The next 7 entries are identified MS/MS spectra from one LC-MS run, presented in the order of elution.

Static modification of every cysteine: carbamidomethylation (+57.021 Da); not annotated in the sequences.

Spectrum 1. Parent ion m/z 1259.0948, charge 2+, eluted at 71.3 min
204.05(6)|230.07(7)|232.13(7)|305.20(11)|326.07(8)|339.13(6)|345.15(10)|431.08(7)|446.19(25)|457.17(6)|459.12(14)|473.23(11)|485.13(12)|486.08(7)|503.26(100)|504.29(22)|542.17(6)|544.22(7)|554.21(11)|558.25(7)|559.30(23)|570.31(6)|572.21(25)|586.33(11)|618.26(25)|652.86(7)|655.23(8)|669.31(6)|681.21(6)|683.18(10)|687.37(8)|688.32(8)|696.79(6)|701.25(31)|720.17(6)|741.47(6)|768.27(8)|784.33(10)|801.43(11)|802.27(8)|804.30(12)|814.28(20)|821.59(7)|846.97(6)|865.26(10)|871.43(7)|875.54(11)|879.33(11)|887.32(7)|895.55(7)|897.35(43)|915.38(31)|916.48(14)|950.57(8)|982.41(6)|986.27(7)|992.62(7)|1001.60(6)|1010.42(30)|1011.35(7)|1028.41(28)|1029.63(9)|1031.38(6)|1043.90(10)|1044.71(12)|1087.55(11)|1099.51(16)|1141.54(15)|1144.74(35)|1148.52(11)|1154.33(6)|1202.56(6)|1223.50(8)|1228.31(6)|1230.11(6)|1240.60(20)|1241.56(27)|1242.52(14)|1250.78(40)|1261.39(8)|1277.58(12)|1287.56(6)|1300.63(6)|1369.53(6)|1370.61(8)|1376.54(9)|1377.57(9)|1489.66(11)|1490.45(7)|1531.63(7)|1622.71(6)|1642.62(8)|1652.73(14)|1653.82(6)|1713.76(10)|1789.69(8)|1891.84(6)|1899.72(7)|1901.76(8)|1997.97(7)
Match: NDGGSPVTHYIVECLAWDPTGTK
Chance of being right: 99%
Runners-up: nothing close
Theoretical neutral mass: 2516.1642 Da; Explained intensity: 40%; From protein: Titin (TTN, Q8WZ42)
Fragment annotation: b2 (230.07), y3 (305.20), b4-H2O (326.07), b5 (431.08), y5 (503.26), y5 M+1 (504.29), y6 (618.26), y7 (804.30), b9 (865.26), y8 (875.54), y15++ (895.55), b10-H2O (1010.42), b10 (1028.41), y18++ (1043.90), y19++ (1087.55), b11 (1141.54), y21++ (1144.74), y10 (1148.52), b12-NH3 (1223.50), b12 (1240.60), y11 (1277.58), b13 (1369.53), y12 (1376.54), y12 M+1 (1377.57), y13 (1489.66), b15 (1642.62), y14 (1652.73), y14 M+1 (1653.82), b16 (1713.76), y15 (1789.69), b17 (1899.72), b18-NH3 (1997.97)

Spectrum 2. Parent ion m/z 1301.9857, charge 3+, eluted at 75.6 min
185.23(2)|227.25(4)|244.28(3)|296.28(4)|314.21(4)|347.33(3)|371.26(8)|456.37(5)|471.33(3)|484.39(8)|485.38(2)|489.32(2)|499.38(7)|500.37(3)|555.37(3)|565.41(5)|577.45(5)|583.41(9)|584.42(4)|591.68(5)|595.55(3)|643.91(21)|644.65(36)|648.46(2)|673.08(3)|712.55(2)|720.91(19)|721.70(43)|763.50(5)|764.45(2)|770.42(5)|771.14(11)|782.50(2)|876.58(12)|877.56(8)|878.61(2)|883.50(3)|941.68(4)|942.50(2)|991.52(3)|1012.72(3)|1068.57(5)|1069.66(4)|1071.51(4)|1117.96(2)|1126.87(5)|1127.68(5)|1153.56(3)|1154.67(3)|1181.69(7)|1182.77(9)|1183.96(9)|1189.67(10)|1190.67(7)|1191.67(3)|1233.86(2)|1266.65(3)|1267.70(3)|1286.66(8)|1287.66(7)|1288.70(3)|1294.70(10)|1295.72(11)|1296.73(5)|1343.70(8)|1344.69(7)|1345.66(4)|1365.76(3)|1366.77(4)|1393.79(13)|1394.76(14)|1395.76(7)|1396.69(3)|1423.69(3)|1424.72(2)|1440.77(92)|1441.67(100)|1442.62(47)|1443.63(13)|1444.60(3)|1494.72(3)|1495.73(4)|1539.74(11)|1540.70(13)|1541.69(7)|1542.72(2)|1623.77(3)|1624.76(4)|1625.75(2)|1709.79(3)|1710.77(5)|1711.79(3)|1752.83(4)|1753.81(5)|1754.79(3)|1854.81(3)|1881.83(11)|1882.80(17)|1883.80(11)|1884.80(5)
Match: SRPSAPWTGQIIVTEEEPSEGIVPGPPTDLSVTEATR
Chance of being right: 90%
Runners-up: nothing close
Theoretical neutral mass: 3902.9538 Da; Explained intensity: 51%; From protein: Myomesin-1 (MYOM1, P52179)
Fragment annotation: b2 (244.28), y3 (347.33), b5 (499.38), b5 M+1 (500.37), y5 (577.45), y12++ (643.91), y14++ (720.91), y7 (763.50), y15++ (770.42), b7 (782.50), y8 (876.58), y8 M+1 (877.56), b8 (883.50), y9 (991.52), b10 (1068.57), b10 M+1 (1069.66), b11 (1181.69), y11 (1189.67), y11 M+1 (1190.67), y12 (1286.66), y12 M+1 (1287.66), b12 (1294.70), y13 (1343.70), y13 M+1 (1344.69), a13 (1365.76), b13 (1393.79), y14-NH3 (1423.69), y14-NH3 M+1 (1424.72), y14 (1440.77), y14 M+1 (1441.67), y15 (1539.74), y15 M+1 (1540.70), b15 (1623.77), b16 (1752.83), b16 M+1 (1753.81), b17 (1881.83)

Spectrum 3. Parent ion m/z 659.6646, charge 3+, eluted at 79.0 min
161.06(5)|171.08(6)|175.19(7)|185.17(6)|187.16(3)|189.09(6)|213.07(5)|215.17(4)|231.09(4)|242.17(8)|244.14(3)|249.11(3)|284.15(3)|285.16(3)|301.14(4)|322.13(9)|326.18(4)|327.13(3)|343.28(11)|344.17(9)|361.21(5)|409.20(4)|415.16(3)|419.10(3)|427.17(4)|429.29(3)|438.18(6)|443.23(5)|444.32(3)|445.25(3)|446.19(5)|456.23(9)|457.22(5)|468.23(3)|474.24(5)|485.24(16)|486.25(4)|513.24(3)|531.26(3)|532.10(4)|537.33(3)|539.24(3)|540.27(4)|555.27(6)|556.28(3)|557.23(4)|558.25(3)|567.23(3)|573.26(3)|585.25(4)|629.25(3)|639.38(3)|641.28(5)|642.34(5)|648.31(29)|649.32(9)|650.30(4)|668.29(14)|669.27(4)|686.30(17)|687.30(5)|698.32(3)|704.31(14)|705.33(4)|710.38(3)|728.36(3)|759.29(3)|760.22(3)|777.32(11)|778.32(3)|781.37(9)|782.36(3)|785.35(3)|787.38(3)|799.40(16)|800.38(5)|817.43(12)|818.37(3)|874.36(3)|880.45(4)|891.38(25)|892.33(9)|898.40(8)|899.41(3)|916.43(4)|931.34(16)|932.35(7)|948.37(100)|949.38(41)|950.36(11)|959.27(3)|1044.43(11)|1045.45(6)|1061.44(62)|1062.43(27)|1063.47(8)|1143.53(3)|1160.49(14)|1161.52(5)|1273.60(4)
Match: TSATITELVIGNEYYFR
Chance of being right: 90%
Runners-up: nothing close
Theoretical neutral mass: 1975.9891 Da; Explained intensity: 71%; From protein: Myosin-binding protein C, slow-type (MYBPC1, Q00872)
Fragment annotation: a2 (161.06), b2-H2O (171.08), y1 (175.19), b2 (189.09), b3-H2O (242.17), y2 (322.13), b4 (361.21), b8++ (409.20), b5-H2O (456.23), y3-NH3 (468.23), b5 (474.24), y3 (485.24), y3 M+1 (486.25), y8++ (531.26), b6-H2O (557.23), y4 (648.31), y4 M+1 (649.32), b7-H2O (686.30), b7-H2O M+1 (687.30), b7 (704.31), b7 M+1 (705.33), y5-H2O (759.29), y5 (777.32), y5 M+1 (778.32), b8-H2O (799.40), b8-H2O M+1 (800.38), b8 (817.43), b8 M+1 (818.37), y6-NH3 (874.36), y6 (891.38), y6 M+1 (892.33), b9-H2O (898.40), b9-H2O M+1 (899.41), b9 (916.43), y7-NH3 (931.34), y7-NH3 M+1 (932.35), y7 (948.37), y7 M+1 (949.38), y8-NH3 (1044.43), y8-NH3 M+1 (1045.45), y8 (1061.44), y8 M+1 (1062.43), y9 (1160.49), y9 M+1 (1161.52), y10 (1273.60)

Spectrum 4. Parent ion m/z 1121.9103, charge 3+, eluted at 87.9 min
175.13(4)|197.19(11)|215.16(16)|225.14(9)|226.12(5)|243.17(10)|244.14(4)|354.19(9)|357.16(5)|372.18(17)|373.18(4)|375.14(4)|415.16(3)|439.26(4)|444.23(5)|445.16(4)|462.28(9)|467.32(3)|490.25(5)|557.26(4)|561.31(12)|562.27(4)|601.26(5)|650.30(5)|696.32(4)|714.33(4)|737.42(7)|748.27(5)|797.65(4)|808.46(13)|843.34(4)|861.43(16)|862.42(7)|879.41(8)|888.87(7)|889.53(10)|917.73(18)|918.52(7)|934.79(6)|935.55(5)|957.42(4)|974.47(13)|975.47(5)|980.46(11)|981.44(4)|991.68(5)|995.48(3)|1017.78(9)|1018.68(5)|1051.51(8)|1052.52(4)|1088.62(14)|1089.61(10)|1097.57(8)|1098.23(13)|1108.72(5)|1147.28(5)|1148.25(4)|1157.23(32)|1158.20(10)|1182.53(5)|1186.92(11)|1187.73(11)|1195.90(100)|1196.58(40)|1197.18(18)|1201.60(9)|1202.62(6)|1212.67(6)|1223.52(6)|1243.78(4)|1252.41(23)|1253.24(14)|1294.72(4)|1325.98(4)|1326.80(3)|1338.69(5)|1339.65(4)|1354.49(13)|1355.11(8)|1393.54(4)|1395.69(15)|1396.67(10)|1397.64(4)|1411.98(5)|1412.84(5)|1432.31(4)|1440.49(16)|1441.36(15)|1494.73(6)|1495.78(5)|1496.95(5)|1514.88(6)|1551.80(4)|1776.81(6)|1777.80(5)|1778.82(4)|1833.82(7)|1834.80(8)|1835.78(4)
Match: EIEIGDGFLPVCSLGPGQVGHLNLGQDVSSLR
Chance of being right: 99%
Runners-up: nothing close
Theoretical neutral mass: 3362.6929 Da; Explained intensity: 51%; From protein: Ryanodine receptor 1 (RYR1, P21817)
Fragment annotation: y1 (175.13), a2 (215.16), b2-H2O (225.14), b2 (243.17), b3-H2O (354.19), b3 (372.18), b3 M+1 (373.18), y3 (375.14), y4-H2O (444.23), y4 (462.28), b4-H2O (467.32), y5 (561.31), y5 M+1 (562.27), b7-H2O (696.32), b7 (714.33), y8 or b8 (861.43), y17++ (888.87), y18++ (917.73), y9 or b9 (974.47), y20++ (1017.78), y10 (1088.62), y10 M+1 (1089.61), y21++ (1097.57), y22++ (1147.28), y23++ or b23++ (1195.90), y11 (1201.60), y11 M+1 (1202.62), y24++ or b24++ (1252.41), y12 (1338.69), y12 M+1 (1339.65), y26++ (1354.49), y13 (1395.69), y13 M+1 (1396.67), y28++ (1440.49), y14 (1494.73), y14 M+1 (1495.78), y29++ (1496.95), y17 (1776.81), y17 M+1 (1777.80), y18 (1833.82), y18 M+1 (1834.80)

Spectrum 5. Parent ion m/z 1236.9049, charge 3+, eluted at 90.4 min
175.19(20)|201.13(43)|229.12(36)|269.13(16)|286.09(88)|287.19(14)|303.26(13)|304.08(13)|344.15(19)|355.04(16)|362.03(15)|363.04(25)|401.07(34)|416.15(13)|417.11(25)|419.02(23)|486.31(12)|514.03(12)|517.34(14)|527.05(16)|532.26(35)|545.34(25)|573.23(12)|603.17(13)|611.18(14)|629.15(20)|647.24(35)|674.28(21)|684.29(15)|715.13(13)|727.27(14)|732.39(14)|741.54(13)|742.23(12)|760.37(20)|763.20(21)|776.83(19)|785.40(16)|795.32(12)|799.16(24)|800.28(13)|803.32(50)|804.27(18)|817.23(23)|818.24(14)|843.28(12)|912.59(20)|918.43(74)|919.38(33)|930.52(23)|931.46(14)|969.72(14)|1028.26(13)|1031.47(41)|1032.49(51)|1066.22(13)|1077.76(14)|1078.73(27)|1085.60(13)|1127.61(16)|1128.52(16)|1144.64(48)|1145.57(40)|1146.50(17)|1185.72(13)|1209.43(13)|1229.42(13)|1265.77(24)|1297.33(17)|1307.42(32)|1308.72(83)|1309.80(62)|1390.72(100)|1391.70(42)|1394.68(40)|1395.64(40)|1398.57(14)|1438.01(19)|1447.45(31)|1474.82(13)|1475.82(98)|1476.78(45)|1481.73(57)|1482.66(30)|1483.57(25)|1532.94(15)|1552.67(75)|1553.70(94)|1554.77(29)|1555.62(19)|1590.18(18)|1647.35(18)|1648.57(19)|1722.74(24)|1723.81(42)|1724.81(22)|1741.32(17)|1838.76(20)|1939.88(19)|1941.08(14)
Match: DLGMDDLGIYSCDVTDTDGIASSYLIDEEELKR
Chance of being right: 90%
Runners-up: nothing close
Theoretical neutral mass: 3707.6706 Da; Explained intensity: 45%; From protein: Myomesin-1 (MYOM1, P52179)
Fragment annotation: y1 (175.19), a2 (201.13), b2 (229.12), b3 (286.09), y2 (303.26), y3 (416.15), b4 (417.11), b5 (532.26), y4 (545.34), b6-H2O (629.15), b6 (647.24), y5 (674.28), y12++ (741.54), b7-H2O (742.23), b7 (760.37), y13++ (776.83), y6-H2O (785.40), y6 (803.32), y6 M+1 (804.27), b8 (817.23), b8 M+1 (818.24), y7 (918.43), y7 M+1 (919.38), b9 (930.52), b9 M+1 (931.46), y8 (1031.47), y20++ or y9-NH3 (1127.61), y9 (1144.64), y9 M+1 (1145.57), y23++ (1308.72), y11 (1394.68), y11 M+1 (1395.64), y12 (1481.73), y12 M+1 (1482.66), y13 (1552.67), b30++ (1647.35), y15 (1722.74)

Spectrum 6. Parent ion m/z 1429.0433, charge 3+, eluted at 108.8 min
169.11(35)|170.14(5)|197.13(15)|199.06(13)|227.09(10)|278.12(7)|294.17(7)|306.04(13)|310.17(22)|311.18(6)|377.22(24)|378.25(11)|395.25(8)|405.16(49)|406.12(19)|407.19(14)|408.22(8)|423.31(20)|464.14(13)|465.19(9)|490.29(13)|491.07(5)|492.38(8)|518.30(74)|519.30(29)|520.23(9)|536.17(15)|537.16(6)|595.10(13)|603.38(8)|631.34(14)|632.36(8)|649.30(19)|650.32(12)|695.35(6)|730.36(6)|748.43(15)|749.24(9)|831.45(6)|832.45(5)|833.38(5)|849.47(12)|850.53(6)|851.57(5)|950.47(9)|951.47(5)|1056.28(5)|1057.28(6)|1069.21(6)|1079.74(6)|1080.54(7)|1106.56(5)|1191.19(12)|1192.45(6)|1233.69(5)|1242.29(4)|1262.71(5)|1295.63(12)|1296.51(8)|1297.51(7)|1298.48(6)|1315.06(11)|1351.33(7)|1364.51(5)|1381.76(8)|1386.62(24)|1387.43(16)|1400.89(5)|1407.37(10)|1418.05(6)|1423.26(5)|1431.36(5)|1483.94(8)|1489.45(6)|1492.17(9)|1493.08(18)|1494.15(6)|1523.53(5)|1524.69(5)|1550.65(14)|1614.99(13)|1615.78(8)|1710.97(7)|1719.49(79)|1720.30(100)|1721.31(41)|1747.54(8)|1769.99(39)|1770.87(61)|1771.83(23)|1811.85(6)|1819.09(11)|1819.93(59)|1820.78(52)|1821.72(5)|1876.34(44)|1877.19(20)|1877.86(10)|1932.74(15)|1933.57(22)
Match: EPPVLIVTPLEDQQVFVGDRVEMAVEVSEEGAQVMWMK
Chance of being right: 90%
Runners-up: nothing close
Theoretical neutral mass: 4284.1157 Da; Explained intensity: 31%; From protein: Myosin-binding protein C, fast-type (MYBPC2, Q14324)
Fragment annotation: a2 (199.06), b2 (227.09), y2 (278.12), b3-H2O (306.04), a4 (395.25), b4-H2O (405.16), b4-H2O M+1 (406.12), b4 (423.31), y3 (464.14), b5-H2O (518.30), b5-H2O M+1 (519.30), b5 (536.17), b5 M+1 (537.16), y4 (595.10), b6-H2O (631.34), b6 (649.30), b7-H2O (730.36), b7 (748.43), b7 M+1 (749.24), b8-H2O (831.45), b8 (849.47), b8 M+1 (850.53), y8 (950.47), y8 M+1 (951.47), y21++ (1191.19), y11 (1295.63), y11 M+1 (1296.51), b25++ (1381.76), precursor-H2O+++ (1423.26), y26++ (1492.17), y13 (1523.53), y13 M+1 (1524.69), y32++ (1819.09)

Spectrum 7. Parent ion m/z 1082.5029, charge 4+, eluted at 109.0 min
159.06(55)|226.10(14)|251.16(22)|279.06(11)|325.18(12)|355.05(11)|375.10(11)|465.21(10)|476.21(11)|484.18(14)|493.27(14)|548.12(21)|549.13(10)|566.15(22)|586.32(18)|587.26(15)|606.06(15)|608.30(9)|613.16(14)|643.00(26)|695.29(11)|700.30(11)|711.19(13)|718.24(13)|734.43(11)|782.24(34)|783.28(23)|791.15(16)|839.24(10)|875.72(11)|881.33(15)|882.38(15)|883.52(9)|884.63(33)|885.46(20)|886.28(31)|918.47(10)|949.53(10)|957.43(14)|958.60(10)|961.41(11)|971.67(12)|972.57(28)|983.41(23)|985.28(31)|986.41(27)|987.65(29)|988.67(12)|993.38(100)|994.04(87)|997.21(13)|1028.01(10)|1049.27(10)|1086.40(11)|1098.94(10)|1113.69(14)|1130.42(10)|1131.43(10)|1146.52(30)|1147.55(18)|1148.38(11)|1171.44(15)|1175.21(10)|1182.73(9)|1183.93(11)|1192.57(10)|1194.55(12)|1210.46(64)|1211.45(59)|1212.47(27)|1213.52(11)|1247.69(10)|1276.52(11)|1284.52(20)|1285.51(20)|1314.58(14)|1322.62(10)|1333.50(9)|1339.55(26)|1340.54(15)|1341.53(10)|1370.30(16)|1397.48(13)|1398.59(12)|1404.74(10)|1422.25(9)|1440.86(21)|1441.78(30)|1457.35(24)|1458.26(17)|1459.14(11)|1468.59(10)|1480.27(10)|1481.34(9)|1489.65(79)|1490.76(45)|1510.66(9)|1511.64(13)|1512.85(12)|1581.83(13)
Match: DYWTYQGSFTTPPCEECIVWLLLKEPMTVSSDQM(+15.99)AK
Chance of being right: 99%
Runners-up: nothing close
Theoretical neutral mass: 4325.9669 Da; Explained intensity: 37%; From protein: Carbonic anhydrase 3 (CA3, P07451)
Fragment annotation: immonium W (159.06), b2 (279.06), b3 (465.21), y4 (493.27), b4-H2O (548.12), b4-H2O M+1 (549.13), b4 (566.15), y5 (608.30), y6 (695.29), b5-H2O (711.19), y13++ (734.43), y7 (782.24), b6-H2O (839.24), y8 (881.33), a7 (886.28), b8-H2O (983.41), y25+++ (993.38), b9-H2O (1130.42), b9-NH3 (1131.43), y11 (1210.46), y11 M+1 (1211.45), y21++ (1247.69), b11-NH3 (1333.50), y12 (1339.55), y12 M+1 (1340.54), y24++ (1440.86), y25++ (1489.65)

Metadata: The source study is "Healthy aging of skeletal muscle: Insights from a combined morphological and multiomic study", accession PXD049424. The origin of the sample is Homo sapiens. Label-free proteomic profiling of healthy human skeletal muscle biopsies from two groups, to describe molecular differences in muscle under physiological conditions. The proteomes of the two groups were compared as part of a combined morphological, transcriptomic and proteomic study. Sample conditions: material: skeletal muscle biopsy; clinical group: healthy (no neuromuscular disorder); extract: whole tissue protein lysate, tryptic digest. The protease used was trypsin. For these measurements the instrument was Orbitrap Fusion Lumos and fragmentation was done by HCD. Expect fragment mass errors of up to 0.5 m/z.